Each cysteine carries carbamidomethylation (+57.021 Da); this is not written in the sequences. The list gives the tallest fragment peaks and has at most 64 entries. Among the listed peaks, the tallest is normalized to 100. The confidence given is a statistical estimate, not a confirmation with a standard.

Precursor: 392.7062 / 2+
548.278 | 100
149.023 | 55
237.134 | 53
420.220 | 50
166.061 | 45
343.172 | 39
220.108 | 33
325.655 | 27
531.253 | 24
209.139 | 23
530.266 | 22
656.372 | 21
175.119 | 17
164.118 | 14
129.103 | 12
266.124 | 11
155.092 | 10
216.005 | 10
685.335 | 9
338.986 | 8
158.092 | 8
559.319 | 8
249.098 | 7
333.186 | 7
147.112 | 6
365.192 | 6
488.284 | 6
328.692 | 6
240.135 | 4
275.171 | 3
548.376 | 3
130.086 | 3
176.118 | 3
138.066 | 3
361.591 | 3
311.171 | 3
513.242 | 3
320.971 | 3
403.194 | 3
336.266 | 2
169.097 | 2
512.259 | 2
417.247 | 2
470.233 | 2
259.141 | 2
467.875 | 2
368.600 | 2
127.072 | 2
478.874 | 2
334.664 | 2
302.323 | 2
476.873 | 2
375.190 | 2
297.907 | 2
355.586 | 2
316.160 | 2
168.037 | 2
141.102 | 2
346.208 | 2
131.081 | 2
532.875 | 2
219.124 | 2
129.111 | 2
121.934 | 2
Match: VHQSGTR
Confidence in the match: very high, 99%
PTMs: none
Formula: C31H53N13O11
Calculated monoisotopic mass: 783.3987 Da
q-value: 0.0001
Peak annotations: y1-NH3+ = 158.092; y1+ = 175.119; a2+ = 209.139; b2-H2O+ = 219.124; b2+ = 237.134; y2-NH3+ = 259.141; internal-HQ = 266.124; y3-NH3+ = 316.160; y3+ = 333.186; y6++ = 343.172; b3+ = 365.192; y4-NH3+ = 403.194; y4+ = 420.220; y5-H2O+ = 530.266; y5-NH3+ = 531.253; y5+ = 548.278; y6+ = 685.335

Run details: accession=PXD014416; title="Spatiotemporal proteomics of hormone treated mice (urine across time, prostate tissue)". The sample material stems from Mus musculus. Sample conditions: material: prostate; treatment: untreated; time: 8 weeks. The protease here was trypsin. Recorded with HCD fragmentation (instrument: Q Exactive).